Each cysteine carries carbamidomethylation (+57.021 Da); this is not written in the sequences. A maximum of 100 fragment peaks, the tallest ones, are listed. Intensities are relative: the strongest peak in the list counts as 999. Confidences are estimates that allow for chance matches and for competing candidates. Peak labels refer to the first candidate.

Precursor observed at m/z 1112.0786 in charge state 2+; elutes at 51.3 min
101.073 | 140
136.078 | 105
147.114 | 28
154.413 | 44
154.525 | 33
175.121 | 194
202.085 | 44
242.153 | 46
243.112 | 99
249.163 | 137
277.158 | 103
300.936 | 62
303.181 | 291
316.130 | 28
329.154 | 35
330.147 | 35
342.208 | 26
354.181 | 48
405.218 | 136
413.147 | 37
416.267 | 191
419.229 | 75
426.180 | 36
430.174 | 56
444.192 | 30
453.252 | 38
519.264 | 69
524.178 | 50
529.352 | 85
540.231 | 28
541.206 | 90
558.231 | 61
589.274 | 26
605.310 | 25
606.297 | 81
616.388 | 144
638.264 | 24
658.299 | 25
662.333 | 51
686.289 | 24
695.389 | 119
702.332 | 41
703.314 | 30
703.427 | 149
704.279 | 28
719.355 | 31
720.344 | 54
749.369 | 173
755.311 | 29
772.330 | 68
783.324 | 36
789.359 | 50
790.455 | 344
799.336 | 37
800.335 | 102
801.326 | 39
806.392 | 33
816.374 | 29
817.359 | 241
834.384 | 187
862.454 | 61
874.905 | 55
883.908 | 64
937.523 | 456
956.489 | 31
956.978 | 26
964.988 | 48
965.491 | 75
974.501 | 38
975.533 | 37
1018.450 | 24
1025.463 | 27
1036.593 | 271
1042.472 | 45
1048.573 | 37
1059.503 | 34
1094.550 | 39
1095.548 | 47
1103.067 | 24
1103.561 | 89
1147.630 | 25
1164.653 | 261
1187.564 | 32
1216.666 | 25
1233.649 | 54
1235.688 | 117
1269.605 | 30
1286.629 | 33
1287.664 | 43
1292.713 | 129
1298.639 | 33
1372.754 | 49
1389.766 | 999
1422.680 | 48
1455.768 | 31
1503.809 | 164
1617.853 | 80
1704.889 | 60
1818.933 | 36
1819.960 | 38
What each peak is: Imm-Q at 101.07, Imm-Y at 136.08, y1 at 175.12, NS internal at 202.09, LQ internal at 242.15, QN internal at 243.11, a2 at 249.16, b2 at 277.16, y2 at 303.18, NSN internal at 316.13, QNS internal at 330.15, PGAQ internal at 354.18, b3 at 405.22, y3 at 416.27, NSNN internal at 430.17, QNSN internal at 444.19, PGAQV internal at 453.25, b4 at 519.26, y4 at 529.35, b5-NH3 at 589.27, b5 at 606.30, y5 at 616.39, y13++ at 695.39, b6-H2O at 702.33, b6-NH3 at 703.31, b6 at 720.34, y7 at 790.46, a7 at 806.39, b7-H2O at 816.37, b7-NH3 at 817.36, b7 at 834.38, y8 at 937.52, y18-H2O++ at 964.99, y18-NH3++ at 965.49, y9 at 1036.59, b10-NH3 at 1042.47, b10 at 1059.50, precursor-H2O++ at 1103.07, precursor-NH3++ at 1103.56, y10-NH3 at 1147.63, y10 at 1164.65, b11 at 1187.56, y11 at 1235.69, b12-NH3 at 1269.61, b12 at 1286.63, y12 at 1292.71, y13 at 1389.77, y14 at 1503.81, y15 at 1617.85, y16 at 1704.89, y17 at 1818.93
Interpretation: YLQNSNNPGAQVFSSSLIQR, probability 0.99
PTMs: none
Theoretical neutral mass: 2222.1080 Da
Precursor error: +15.6 ppm
Cleavages seen: 17 of 19
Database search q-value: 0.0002
From protein: DUF1002 domain-containing protein (RAK27_13535, A0AAW9JYH9)
Location: 80-99
Organism: Carnobacterium maltaromaticum
Neutral mass: 2222.143 Da

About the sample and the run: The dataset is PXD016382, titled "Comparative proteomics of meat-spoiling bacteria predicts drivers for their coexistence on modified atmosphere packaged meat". Five meat-spoiling bacteria (Brochothrix thermosphacta and four lactic acid bacteria of the genera Carnobacterium and Leuconostoc) were grown in a meat simulation medium under constant aeration with air, 100% N2, 30% CO2/70% O2 or 30% CO2/70% N2. The study asks how oxygen and carbon dioxide reshape each species' proteome, using label-free quantitative proteomics of exponential-phase cells from triplicate cultures. Sample details: material: bacterial cells; medium: meat simulation medium; time: exponential growth phase. The proteins were cleaved with trypsin. MS instrument: Q Exactive HF-X | fragmentation: HCD.